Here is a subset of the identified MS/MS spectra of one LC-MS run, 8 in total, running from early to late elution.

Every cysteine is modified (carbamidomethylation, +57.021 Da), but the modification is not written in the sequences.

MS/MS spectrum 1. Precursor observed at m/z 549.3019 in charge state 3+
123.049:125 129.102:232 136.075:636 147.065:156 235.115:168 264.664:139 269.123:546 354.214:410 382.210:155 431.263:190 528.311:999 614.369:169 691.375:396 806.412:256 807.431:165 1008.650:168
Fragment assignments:
431.26 → y4+
528.31 → y5+
264.66 → y5++
691.38 → y6+
806.41 → y7+
129.10 → b2++
269.12 → int. PGN
382.21 → int. PGNI
136.08 → imm(Y)
Putative IDs: {"KKIENNLDYPGNIK": "fairly high"}
Chemical formula: C73H120N20O23; Precursor error: +0.2 ppm; From protein: Ribonuclease Y (rny, P67282); Order not fixed by the main ion series: I3-L7, G11-K14

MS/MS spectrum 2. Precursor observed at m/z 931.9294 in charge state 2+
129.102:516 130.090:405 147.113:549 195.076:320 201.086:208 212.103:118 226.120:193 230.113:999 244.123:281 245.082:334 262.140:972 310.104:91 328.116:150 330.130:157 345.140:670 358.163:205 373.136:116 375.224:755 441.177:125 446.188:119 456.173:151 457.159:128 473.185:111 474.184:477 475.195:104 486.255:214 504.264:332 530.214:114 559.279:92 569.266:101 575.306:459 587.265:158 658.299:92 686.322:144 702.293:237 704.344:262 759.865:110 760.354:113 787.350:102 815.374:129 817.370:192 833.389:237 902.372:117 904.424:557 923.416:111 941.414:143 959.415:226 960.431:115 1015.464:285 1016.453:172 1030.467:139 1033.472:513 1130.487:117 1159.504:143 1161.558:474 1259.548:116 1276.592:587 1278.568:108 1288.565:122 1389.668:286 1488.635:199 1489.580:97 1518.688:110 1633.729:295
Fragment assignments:
147.11 → y1+
262.14 → y2+
375.22 → y3+
504.26 → y4+
575.31 → y5+
704.34 → y6+
833.39 → y7+
904.42 → y8+
1033.47 → y9+
1161.56 → y10+
1276.59 → y11+
1389.67 → y12+
1518.69 → y13+
759.87 → y13++
1633.73 → y14+
817.37 → y14++
230.11 → b2+
345.14 → b3+
474.18 → b4+
587.27 → b5+
702.29 → b6+
959.42 → b8+
1030.47 → b9+
1159.50 → b10+
1288.57 → b11+
1488.64 → b13+
129.10 → y1-H2O+
486.26 → y4-H2O+
686.32 → y6-H2O+
815.37 → y7-H2O+
1015.46 → y9-H2O+
1016.45 → y9-NH3+
1259.55 → y11-NH3+
212.10 → b2-H2O+
328.12 → b3-NH3+
456.17 → b4-H2O+
457.16 → b4-NH3+
569.27 → b5-H2O+
941.41 → b8-H2O+
446.19 → a4+
923.42 → parent-NH3++
201.09 → int. EA
330.13 → int. EAE
358.16 → int. DEL
373.14 → int. QDE
473.19 → int. DELD
Putative IDs: {"TQDELDKEAEEAELDK": "high"}
Chemical formula: C76H123N19O35; Precursor error: +0.7 ppm; From protein: Pneumococcal surface protein A (pspA, A0A0H2UMZ8); Order not fixed by the main ion series: T1-Q2

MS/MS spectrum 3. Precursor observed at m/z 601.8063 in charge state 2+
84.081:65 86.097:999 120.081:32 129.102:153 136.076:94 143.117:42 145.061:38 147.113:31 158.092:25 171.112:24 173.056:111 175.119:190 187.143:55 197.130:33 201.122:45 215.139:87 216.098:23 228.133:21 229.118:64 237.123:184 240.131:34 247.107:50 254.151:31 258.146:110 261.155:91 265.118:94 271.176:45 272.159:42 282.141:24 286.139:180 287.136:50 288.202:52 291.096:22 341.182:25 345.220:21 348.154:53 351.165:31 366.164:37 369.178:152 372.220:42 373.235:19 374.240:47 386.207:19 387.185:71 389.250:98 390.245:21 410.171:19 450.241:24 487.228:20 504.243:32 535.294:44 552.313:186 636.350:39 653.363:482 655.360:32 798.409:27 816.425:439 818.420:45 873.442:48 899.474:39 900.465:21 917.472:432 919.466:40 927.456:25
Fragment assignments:
175.12 → y1+
288.20 → y2+
389.25 → y3+
552.31 → y4+
653.36 → y5+
816.43 → y6+
917.47 → y7+
173.06 → b2+
286.14 → b3+
387.19 → b4+
158.09 → y1-NH3+
271.18 → y2-NH3+
372.22 → y3-NH3+
798.41 → y6-H2O+
369.18 → b4-H2O+
145.06 → a2+
258.15 → a3+
143.12 → int. GL-CO
171.11 → int. GL
187.14 → int. LT-CO
197.13 → int. LT-H2O
215.14 → int. LT
237.12 → int. TY-CO
247.11 → int. TY-H2O
254.15 → int. GLT-H2O
265.12 → int. TY
272.16 → int. GLT
348.15 → int. TYT-H2O
366.16 → int. TYT
86.10 → imm(L/I)
136.08 → imm(Y)
Putative IDs: {"DGLTYTYTIR": "high"}
Chemical formula: C54H83N13O18; Precursor error: +0.1 ppm; From protein: Oligopeptide-binding protein AliA (aliA, P35592); Order not fixed by the main ion series: D1-G2

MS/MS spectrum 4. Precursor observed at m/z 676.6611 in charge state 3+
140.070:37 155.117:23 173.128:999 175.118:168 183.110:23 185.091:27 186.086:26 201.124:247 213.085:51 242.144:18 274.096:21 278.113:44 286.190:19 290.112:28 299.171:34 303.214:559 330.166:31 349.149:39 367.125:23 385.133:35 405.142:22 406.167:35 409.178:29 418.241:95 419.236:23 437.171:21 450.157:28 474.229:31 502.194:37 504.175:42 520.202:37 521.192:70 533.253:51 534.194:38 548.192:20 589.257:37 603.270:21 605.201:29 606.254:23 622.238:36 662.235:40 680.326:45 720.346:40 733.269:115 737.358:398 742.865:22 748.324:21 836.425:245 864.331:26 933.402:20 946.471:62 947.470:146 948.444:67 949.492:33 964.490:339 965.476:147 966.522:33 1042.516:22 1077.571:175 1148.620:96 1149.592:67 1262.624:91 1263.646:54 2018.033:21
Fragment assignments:
175.12 → y1+
303.21 → y2+
418.24 → y3+
680.33 → y5+
737.36 → y6+
836.43 → y7+
964.49 → y8+
1077.57 → y9+
1148.62 → y10+
201.12 → b2+
330.17 → b3+
603.27 → b6+
286.19 → y2-NH3+
946.47 → y8-H2O+
947.47 → y8-NH3+
474.23 → y8-NH3++
183.11 → b2-H2O+
748.32 → b7-H2O+
933.40 → b9-H2O+
173.13 → a2+
186.09 → int. NA
278.11 → int. YN
299.17 → int. NAI
349.15 → int. YNA
Putative IDs: {"TVETDGYNAIQVGFDDKR": "high"}
Chemical formula: C87H134N24O32; Precursor error: +0.9 ppm; From protein: Large ribosomal subunit protein uL3 (rplC, Q97SV5); Order not fixed by the main ion series: T1-V2, T4-G6, Y7-N8, F14-D15

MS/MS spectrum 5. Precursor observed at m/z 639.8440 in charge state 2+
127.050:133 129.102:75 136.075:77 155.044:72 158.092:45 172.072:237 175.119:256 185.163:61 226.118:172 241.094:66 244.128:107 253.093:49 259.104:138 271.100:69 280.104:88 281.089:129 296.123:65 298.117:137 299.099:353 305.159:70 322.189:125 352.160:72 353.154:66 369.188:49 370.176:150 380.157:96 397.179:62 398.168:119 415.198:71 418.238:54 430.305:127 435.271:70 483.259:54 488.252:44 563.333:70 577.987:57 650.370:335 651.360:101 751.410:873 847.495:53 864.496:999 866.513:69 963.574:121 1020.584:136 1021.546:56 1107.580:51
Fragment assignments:
175.12 → y1+
322.19 → y2+
435.27 → y3+
563.33 → y4+
650.37 → y5+
751.41 → y6+
864.50 → y7+
963.57 → y8+
1020.58 → y9+
172.07 → b2+
259.10 → b3+
415.20 → b5+
158.09 → y1-NH3+
305.16 → y2-NH3+
155.04 → b2-NH3+
241.09 → b3-H2O+
298.12 → b4-H2O+
299.10 → b4-NH3+
397.18 → b5-H2O+
398.17 → b5-NH3+
226.12 → int. SGV-H2O
244.13 → int. SGV
Putative IDs: {"GNSGVITSQLFR": "high"}
Chemical formula: C55H91N17O18; Precursor error: +0.5 ppm; From protein: DhaL domain-containing protein (SP_0443, A0A0H2UNS2); Order not fixed by the main ion series: G1-N2

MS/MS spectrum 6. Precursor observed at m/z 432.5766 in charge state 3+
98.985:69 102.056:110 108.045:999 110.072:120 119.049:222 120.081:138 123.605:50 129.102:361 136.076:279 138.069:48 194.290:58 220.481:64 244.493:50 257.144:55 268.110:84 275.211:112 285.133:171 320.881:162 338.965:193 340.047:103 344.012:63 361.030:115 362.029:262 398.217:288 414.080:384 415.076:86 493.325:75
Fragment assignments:
275.21 → y2+
285.13 → b2+
398.22 → b3+
129.10 → y1-H2O+
257.14 → a2+
102.06 → imm(E)
110.07 → imm(H)
120.08 → imm(F)
136.08 → imm(Y)
Putative IDs: {"FHLLYEAFKK": "fairly high"}
Chemical formula: C65H94N14O14; Precursor error: +0.4 ppm; From protein: Septation ring formation regulator EzrA (ezrA, Q97RK0); Order not fixed by the main ion series: F1-H2, L4-F8

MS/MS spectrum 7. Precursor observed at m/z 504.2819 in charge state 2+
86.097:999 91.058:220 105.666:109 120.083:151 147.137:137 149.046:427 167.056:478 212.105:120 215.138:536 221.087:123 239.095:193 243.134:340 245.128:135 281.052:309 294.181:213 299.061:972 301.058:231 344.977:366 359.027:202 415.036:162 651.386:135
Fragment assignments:
294.18 → y2+
651.39 → y5+
243.13 → b2+
215.14 → a2+
86.10 → imm(L/I)
120.08 → imm(F)
Putative IDs: {"LENPFLFK": "fairly high"}
Chemical formula: C50H74N10O12; Precursor error: +0.5 ppm; From protein: Putative endo-beta-N-acetylglucosaminidase (lytB, P59205); Order not fixed by the main ion series: L1-E2, P4-L6, F7-K8

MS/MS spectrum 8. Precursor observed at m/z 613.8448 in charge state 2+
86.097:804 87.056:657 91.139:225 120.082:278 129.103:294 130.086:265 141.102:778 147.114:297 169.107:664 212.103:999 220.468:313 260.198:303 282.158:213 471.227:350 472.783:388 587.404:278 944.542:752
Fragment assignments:
147.11 → y1+
260.20 → y2+
587.40 → y5+
944.54 → y8+
472.78 → y8++
129.10 → y1-H2O+
130.09 → y1-NH3+
141.10 → a2+
212.10 → int. PN
471.23 → int. PMEL
86.10 → imm(L/I)
87.06 → imm(N)
Putative IDs: {"APNPMELLTIK": "fairly high"}
Chemical formula: C55H95N13O16S; Precursor error: +0.8 ppm; Order not fixed by the main ion series: A1-N3, P4-E6, L7-T9

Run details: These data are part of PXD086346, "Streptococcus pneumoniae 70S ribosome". The biological material was derived from Streptococcus pneumoniae TIGR4. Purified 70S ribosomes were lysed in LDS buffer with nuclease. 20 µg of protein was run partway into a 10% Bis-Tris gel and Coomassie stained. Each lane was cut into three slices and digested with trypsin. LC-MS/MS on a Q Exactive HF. Recorded for this sample: strain: TIGR4; material: purified 70S ribosome; genotype: wild type; extract: in-gel trypsin digest, three gel slices. The digestion used trypsin. The experiment used Q Exactive HF as its mass spectrometer.